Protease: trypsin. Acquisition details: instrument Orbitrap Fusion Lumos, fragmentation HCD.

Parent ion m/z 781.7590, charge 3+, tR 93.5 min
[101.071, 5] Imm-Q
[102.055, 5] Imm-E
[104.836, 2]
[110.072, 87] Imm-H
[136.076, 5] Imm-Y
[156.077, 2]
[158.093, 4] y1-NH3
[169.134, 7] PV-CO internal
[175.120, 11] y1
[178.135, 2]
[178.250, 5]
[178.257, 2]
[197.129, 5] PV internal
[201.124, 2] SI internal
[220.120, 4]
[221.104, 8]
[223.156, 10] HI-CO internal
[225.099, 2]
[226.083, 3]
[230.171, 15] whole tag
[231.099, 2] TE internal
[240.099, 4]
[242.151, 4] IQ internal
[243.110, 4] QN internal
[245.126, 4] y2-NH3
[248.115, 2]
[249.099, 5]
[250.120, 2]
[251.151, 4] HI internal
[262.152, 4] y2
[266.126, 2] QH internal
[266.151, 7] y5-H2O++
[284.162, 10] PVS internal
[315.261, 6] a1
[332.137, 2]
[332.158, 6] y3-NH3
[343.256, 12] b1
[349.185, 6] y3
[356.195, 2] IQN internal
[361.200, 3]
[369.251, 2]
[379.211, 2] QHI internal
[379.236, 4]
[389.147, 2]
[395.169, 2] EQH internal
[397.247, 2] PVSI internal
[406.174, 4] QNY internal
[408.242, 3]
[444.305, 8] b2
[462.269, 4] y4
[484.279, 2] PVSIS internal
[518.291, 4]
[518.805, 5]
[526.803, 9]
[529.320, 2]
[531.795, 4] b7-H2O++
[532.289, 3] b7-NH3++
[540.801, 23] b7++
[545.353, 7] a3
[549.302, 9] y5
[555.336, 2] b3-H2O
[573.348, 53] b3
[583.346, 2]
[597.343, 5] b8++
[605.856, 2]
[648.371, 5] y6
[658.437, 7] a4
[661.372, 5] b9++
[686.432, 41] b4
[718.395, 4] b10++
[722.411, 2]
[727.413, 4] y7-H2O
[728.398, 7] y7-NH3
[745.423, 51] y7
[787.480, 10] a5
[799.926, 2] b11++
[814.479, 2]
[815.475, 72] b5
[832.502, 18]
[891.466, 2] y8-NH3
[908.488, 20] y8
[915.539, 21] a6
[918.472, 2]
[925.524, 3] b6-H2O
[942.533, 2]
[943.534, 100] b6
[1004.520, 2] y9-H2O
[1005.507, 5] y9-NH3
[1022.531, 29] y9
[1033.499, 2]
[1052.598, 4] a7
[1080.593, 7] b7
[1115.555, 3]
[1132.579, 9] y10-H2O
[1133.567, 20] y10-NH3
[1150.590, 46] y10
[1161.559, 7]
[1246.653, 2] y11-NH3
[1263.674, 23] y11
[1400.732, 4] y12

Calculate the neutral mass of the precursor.
It comes to 2342.255 Da, via (m/z − 1.00728) × 3.

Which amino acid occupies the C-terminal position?
Residue: arginine (R).

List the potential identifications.
[TMT6plex]-LTEIEQHIQNYPVSISSR
Confidence: 0.99

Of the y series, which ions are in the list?
y1, y2, y3, y4, y5, y6, y7, y8, y9, y10, y11 and y12.

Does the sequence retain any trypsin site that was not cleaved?
No.

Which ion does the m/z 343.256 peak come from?
The peak at m/z 343.256 belongs to b1, i.e. the first residue (L), charge 1+.

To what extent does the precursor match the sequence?
Theoretical m/z = 781.7550, thus error = +5.1 ppm.